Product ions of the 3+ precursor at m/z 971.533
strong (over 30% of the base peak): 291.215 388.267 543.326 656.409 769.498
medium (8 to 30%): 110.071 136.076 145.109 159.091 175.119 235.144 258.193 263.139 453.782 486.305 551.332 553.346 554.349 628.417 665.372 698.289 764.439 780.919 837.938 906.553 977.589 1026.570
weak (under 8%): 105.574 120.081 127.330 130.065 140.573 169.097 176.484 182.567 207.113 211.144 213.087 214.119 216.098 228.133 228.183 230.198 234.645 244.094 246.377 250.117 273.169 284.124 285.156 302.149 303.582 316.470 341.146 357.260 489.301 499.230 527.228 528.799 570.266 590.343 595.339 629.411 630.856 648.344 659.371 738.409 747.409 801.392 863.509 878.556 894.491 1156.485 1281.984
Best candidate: (itraq4)-LVEGILHAPDAGWGNLVYVVNYPK(itraq4)
How sure: secure, 99%
Modified residues: an iTRAQ 4-plex tag on the N-terminus and an iTRAQ 4-plex tag on K24
Chemical formula: C132[13C]6H210N32[15N]2O35
Monoisotopic mass: 2911.5840 Da
Bonds covered: 21 of 23
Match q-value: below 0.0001
Organism: Mus musculus
Measured neutral mass: 2911.577 Da
Order taken from the database: P9-D10, W13-G14
What each peak is:
388.27	y2
656.41	b5
543.33	b4
291.22	y1
769.50	b6
837.94	b15++
110.07	immonium H
145.11	tag ion
906.55	b7
136.08	immonium Y
258.19	b1
551.33	y3
159.09	immonium W
263.14	internal VY
453.78	b7++
486.31	b3
977.59	b8
628.42	a5
1026.57	y7
780.92	b14++
764.44	y5
665.37	y4
235.14	internal VY-CO
894.49	b16++
630.86	b11++
285.16	internal GNL
489.30	b8++
595.34	b10++
213.09	internal PD
659.37	b12++
284.12	internal APD
214.12	internal VN
863.51	y6
878.56	a7
341.15	internal PDAG
527.23	internal PDAGW
357.26	b2
747.41	y5-NH3
648.34	y4-NH3
230.20	a1
244.09	internal DAG
169.10	internal AP
228.13	internal NL

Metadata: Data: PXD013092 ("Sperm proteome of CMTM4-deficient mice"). Species sampled: Mus musculus. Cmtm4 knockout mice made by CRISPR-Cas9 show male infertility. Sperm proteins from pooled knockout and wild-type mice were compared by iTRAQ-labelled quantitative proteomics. Conditions of this sample: material: sperm; itraq mix: Cmtm4 knockout and wild type. For digestion, trypsin was used. Measured on Q Exactive.